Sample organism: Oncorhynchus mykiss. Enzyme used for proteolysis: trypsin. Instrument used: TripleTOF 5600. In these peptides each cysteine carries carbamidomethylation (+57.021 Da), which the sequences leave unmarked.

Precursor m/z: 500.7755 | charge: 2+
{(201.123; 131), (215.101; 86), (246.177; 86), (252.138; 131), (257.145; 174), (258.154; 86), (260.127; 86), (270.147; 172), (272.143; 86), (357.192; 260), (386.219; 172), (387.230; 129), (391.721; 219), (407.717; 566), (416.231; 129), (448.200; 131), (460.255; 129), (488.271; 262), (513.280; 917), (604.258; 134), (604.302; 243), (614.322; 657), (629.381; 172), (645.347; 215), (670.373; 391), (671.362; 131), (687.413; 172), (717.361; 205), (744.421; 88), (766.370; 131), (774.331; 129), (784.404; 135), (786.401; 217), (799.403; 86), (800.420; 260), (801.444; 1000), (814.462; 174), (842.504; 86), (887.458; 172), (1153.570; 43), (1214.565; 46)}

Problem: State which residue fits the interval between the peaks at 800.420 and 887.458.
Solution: The spacing of 87.038 matches serine (S), whose residue mass is 87.032.

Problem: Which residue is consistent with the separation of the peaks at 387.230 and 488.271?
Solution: Peak-to-peak difference 101.041; matches threonine (T), residue mass 101.048.

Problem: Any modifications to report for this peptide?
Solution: Negative.

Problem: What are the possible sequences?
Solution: LSSVTPPSGR
Estimated probability: 99%

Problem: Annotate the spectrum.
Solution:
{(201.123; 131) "b2", (215.101; 86) "unassigned", (246.177; 86) "unassigned", (252.138; 131) "unassigned", (257.145; 174) "y5²⁺", (258.154; 86) "unassigned", (260.127; 86) "unassigned", (270.147; 172) "b3-H2O", (272.143; 86) "unassigned", (357.192; 260) "unassigned", (386.219; 172) "unassigned", (387.230; 129) "b4", (391.721; 219) "unassigned", (407.717; 566) "unassigned", (416.231; 129) "y4", (448.200; 131) "unassigned", (460.255; 129) "unassigned", (488.271; 262) "b5", (513.280; 917) "y5", (604.258; 134) "unassigned", (604.302; 243) "unassigned", (614.322; 657) "y6", (629.381; 172) "unassigned", (645.347; 215) "unassigned", (670.373; 391) "unassigned", (671.362; 131) "unassigned", (687.413; 172) "unassigned", (717.361; 205) "unassigned", (744.421; 88) "unassigned", (766.370; 131) "unassigned", (774.331; 129) "unassigned", (784.404; 135) "unassigned", (786.401; 217) "unassigned", (799.403; 86) "unassigned", (800.420; 260) "y8", (801.444; 1000) "unassigned", (814.462; 174) "unassigned", (842.504; 86) "unassigned", (887.458; 172) "y9", (1153.570; 43) "unassigned", (1214.565; 46) "unassigned"}

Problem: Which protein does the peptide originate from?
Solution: MHC class II beta chain (oncmyk-DAB, E0WN19), residues 125 to 134 (shared; other genes: 10).

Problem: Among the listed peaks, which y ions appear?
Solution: y4, y5, y6, y8 and y9.